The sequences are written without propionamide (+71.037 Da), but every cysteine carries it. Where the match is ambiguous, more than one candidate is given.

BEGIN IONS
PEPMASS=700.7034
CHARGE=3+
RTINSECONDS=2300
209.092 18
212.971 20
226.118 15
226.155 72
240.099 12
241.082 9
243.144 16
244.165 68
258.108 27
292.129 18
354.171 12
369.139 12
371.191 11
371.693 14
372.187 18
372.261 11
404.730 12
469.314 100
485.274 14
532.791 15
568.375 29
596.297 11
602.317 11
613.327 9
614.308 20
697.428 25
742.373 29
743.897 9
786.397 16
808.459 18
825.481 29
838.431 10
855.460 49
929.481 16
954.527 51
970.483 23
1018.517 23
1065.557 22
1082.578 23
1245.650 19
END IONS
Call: NKELEQLYQEQEVPKPK [99%]
Theoretical neutral mass: 2099.0899 Da | Mass error: -0.7 ppm | Bonds covered: 14 of 16 | Protein match: Pyridoxine-5'-phosphate oxidase (PNPO, Q5E9K3) | Organism: Bos taurus | Observed mass: 2099.088 Da | Order taken from the database: N1-K2, P16-K17
Matched peaks:
* 226.118 = b2-NH3
* 226.155 = y2-H2O
* 240.099 = int(EQ-H2O)
* 243.144 = b2
* 244.165 = y2
* 258.108 = int(EQ)
* 292.129 = int(YQ)
* 354.171 = b3-H2O
* 371.191 = int(LEQ)
* 371.693 = b6++
* 372.187 = b3
* 372.261 = y3
* 404.730 = y7-NH3++
* 469.314 = y4
* 485.274 = b4
* 532.791 = y9-H2O++
* 568.375 = y5
* 596.297 = b5-H2O
* 614.308 = b5
* 697.428 = y6
* 742.373 = b6
* 743.897 = y12++
* 808.459 = y7-NH3
* 825.481 = y7
* 838.431 = b7-NH3
* 855.460 = b7
* 929.481 = y15++
* 954.527 = y8
* 1018.517 = b8
* 1065.557 = y9-NH3
* 1082.578 = y9
* 1245.650 = y10

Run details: The specimen is from Bos taurus. Sample conditions: strain: German Holstein; material: kidney cortex and medulla; medium: total mixed ration, 15% crude protein. Proteins were digested with trypsin. Run on Q Exactive HF.